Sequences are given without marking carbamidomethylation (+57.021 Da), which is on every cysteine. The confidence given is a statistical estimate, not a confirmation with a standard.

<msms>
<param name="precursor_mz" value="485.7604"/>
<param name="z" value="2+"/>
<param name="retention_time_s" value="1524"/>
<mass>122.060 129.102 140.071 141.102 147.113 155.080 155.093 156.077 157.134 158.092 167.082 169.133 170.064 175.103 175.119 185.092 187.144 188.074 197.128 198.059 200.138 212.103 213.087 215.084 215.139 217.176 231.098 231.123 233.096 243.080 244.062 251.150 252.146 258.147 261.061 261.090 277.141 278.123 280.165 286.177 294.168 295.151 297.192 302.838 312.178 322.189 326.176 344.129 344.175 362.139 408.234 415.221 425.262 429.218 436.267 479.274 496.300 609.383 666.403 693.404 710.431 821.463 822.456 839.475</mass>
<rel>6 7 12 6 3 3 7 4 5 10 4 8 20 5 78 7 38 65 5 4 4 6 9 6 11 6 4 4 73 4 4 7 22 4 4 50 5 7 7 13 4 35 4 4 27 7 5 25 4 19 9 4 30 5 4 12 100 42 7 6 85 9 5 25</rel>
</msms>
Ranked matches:
* METIAIHR [confident, 99%]
Calculated monoisotopic mass: 969.5066 Da | Mass error: -0.3 ppm | Share of listed intensity explained: 73% | Bond coverage: 7 of 7 | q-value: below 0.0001 | Precursor neutral mass: 969.506 Da
Peak assignments: [(175.12, "y1"), (312.18, "y2"), (425.26, "y3"), (496.30, "y4"), (609.38, "y5"), (710.43, "y6"), (839.48, "y7"), (261.09, "b2"), (362.14, "b3"), (158.09, "y1-NH3"), (294.17, "y2-H2O"), (295.15, "y2-NH3"), (408.23, "y3-NH3"), (479.27, "y4-NH3"), (693.40, "y6-NH3"), (821.46, "y7-H2O"), (243.08, "b2-H2O"), (344.13, "b3-H2O"), (233.10, "a2"), (187.14, "internal TI-CO"), (197.13, "internal TI-H2O"), (213.09, "internal ET-H2O"), (215.14, "internal TI"), (231.10, "internal ET"), (251.15, "internal IH"), (286.18, "internal TIA"), (322.19, "internal AIH"), (415.22, "internal ETIA")]

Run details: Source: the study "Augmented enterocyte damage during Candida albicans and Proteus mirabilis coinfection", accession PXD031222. Organisms in this study: Candida albicans and Proteus mirabilis HI4320. Sample details: strain: HI4320; medium: KBM cell culture medium; treatment: none (unconditioned medium); time: 5 h. The digestion used trypsin. Instrument: Q Exactive HF.